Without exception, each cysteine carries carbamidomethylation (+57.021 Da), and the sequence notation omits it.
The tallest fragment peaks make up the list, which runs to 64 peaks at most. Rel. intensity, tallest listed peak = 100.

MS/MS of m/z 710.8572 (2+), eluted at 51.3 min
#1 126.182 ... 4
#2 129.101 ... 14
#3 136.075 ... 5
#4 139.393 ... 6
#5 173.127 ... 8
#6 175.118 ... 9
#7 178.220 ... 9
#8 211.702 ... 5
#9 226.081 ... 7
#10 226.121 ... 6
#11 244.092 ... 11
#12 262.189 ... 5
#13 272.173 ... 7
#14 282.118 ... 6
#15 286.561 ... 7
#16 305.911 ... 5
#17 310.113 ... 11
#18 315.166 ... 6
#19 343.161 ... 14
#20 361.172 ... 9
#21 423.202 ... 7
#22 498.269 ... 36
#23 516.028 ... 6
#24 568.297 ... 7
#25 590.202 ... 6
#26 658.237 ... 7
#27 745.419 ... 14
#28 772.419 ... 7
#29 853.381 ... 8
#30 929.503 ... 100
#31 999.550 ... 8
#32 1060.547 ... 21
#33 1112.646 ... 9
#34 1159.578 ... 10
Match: SSSVMPSPSTTLAR
Estimated probability: 90%
Alternative assignments: none close
Elemental formula: C58H101N17O22S; Monoisotopic mass: 1419.7028 Da; Source protein: Neuron navigator 3 (NAV3, Q8IVL0); Protein's organism: Homo sapiens
What each peak is:
#1 126.182 ... 4 [n/a]
#2 129.101 ... 14 [n/a]
#3 136.075 ... 5 [n/a]
#4 139.393 ... 6 [n/a]
#5 173.127 ... 8 [n/a]
#6 175.118 ... 9 [y1]
#7 178.220 ... 9 [n/a]
#8 211.702 ... 5 [n/a]
#9 226.081 ... 7 [n/a]
#10 226.121 ... 6 [n/a]
#11 244.092 ... 11 [b3-H2O]
#12 262.189 ... 5 [n/a]
#13 272.173 ... 7 [n/a]
#14 282.118 ... 6 [n/a]
#15 286.561 ... 7 [n/a]
#16 305.911 ... 5 [n/a]
#17 310.113 ... 11 [n/a]
#18 315.166 ... 6 [n/a]
#19 343.161 ... 14 [b4-H2O]
#20 361.172 ... 9 [b4]
#21 423.202 ... 7 [n/a]
#22 498.269 ... 36 [n/a]
#23 516.028 ... 6 [n/a]
#24 568.297 ... 7 [n/a]
#25 590.202 ... 6 [n/a]
#26 658.237 ... 7 [n/a]
#27 745.419 ... 14 [y7]
#28 772.419 ... 7 [n/a]
#29 853.381 ... 8 [n/a]
#30 929.503 ... 100 [y9]
#31 999.550 ... 8 [n/a]
#32 1060.547 ... 21 [y10]
#33 1112.646 ... 9 [n/a]
#34 1159.578 ... 10 [n/a]

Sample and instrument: Origin (species): Homo sapiens. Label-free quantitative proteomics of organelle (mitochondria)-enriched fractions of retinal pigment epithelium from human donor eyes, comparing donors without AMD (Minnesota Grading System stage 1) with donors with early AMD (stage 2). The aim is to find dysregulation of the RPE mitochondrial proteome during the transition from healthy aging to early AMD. The sample: material: retinal pigment epithelium, organelle-enriched fraction; clinical group: early AMD (Minnesota Grading System stage 2). Digestion protease: trypsin. Which instrument? Orbitrap Fusion Lumos.